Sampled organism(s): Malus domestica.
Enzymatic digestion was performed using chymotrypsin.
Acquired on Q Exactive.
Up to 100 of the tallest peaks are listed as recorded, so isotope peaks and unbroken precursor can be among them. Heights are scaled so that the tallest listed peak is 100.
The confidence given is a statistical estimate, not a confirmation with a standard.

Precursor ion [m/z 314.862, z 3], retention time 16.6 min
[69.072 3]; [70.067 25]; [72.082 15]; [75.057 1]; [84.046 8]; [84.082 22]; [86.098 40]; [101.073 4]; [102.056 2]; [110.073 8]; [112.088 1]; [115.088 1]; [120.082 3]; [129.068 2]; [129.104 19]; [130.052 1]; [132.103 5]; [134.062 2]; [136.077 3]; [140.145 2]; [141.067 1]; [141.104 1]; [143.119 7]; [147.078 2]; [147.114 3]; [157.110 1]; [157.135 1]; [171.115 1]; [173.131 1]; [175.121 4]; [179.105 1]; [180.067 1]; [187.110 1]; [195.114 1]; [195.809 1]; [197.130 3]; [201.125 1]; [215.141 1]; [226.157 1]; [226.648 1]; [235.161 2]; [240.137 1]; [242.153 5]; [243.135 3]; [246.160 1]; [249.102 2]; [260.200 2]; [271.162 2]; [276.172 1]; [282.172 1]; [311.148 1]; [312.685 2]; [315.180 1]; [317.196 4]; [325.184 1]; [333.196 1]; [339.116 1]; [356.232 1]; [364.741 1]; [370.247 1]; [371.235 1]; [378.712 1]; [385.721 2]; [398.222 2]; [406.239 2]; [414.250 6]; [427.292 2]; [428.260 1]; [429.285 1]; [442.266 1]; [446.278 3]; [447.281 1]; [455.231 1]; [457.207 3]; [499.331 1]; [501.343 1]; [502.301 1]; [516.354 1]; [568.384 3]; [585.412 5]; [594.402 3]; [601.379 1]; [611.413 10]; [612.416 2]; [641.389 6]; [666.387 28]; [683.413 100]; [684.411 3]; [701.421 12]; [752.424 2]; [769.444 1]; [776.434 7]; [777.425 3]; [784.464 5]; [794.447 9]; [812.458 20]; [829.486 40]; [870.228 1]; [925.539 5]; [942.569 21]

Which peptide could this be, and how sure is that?
  RRRVDQL	high

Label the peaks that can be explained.
132.103: y1, 157.110: b2^2, 235.161: b3^2, 568.384: b4, 683.413: b5, 406.239: b6^2, 242.153: y2-18, 243.135: y2-17, 769.444: y6-17, 226.157: b3-18^2, 226.648: b3-17^2, 666.387: b5-17, 794.447: b6-17, 942.569: parent, 72.082: immonium V, 84.046: immonium Q-17, 86.098: immonium L/I, 101.073: immonium Q, 112.088: immonium R-17, 684.411: b5 isotope

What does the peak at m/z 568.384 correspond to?
The peak at m/z 568.384 comes from b4, that is, the first 4 residues (RRRV), charge 1+.

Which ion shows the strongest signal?
The ion observed at m/z 683.413 is b5. It represents the first 5 residues (RRRVD), charge 1+.

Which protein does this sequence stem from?
Keratin, type II cytoskeletal 1 (KRT1, P04264, Homo sapiens), residues 239 to 245.